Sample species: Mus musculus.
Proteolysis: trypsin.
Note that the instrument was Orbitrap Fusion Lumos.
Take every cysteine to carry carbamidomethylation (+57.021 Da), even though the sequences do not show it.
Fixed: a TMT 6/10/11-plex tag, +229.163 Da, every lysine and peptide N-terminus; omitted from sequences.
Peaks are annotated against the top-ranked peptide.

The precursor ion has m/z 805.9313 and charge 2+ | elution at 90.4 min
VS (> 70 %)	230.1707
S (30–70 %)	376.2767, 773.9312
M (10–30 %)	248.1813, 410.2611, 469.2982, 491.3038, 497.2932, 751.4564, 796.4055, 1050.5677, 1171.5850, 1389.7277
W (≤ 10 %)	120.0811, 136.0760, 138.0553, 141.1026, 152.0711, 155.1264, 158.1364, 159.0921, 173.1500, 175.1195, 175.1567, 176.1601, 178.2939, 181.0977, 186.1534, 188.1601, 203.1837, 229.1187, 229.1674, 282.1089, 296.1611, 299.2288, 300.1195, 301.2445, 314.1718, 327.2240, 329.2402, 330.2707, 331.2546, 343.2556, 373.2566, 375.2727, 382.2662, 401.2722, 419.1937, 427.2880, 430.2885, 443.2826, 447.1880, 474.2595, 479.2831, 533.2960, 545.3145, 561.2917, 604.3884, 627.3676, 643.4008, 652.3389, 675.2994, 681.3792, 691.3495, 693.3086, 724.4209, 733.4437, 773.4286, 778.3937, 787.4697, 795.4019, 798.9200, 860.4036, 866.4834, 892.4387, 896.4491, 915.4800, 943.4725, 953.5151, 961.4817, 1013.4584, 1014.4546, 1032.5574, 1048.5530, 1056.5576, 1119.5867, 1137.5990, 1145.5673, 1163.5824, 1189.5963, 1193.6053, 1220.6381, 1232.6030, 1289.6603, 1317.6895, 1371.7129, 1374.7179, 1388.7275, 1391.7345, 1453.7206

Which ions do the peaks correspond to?
376.28 (y1 +K), 491.30 (y2 +D), 604.39 (y3 +L), 751.46 (y4 +F), 866.48 (y5 +D), 953.52 (y6 +S), 1050.57 (y7 +P), 1137.60 (y8 +S), 327.22 (b1 +P), 474.26 (b2 +M(ox)), 561.29 (b3 +S), 860.40 (b6 +PSD), 733.44 (y4-H2O), 1032.56 (y7-H2O), 1119.59 (y8-H2O), 1220.64 (y9-CH4SO), 410.26 (b2-CH4SO), 497.29 (b3-CH4SO), 681.38 (b5-CH4SO), 796.41 (b6-CH4SO), 943.47 (b7-CH4SO), 1056.56 (b8-CH4SO), 1171.59 (b9-CH4SO), 299.23 (a1), 533.30 (a3), 773.93 (p-CH4SO(2+)), 282.11 (int. PSD-H2O), 300.12 (int. PSD), 447.19 (int. PSDF), 675.30 (int. PSDFLD), 120.08 (imm F), 230.17 (intact tag)

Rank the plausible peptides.
PM(ox)SPSDFLDK
Assignment confidence: confident, 98%
Other possibilities: none in contention

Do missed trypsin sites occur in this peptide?
No missed cleavages.

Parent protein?
Glycine receptor subunit alpha-1 (Glra1, Q64018), residues 35 to 44; number of other genes with the same peptide: 2.

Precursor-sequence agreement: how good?
With a calculated m/z of 805.9286, the error comes to +3.3 ppm.

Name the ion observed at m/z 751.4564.
At m/z 751.4564: y4, corresponding to the last 4 residues (FLDK), charge 1+.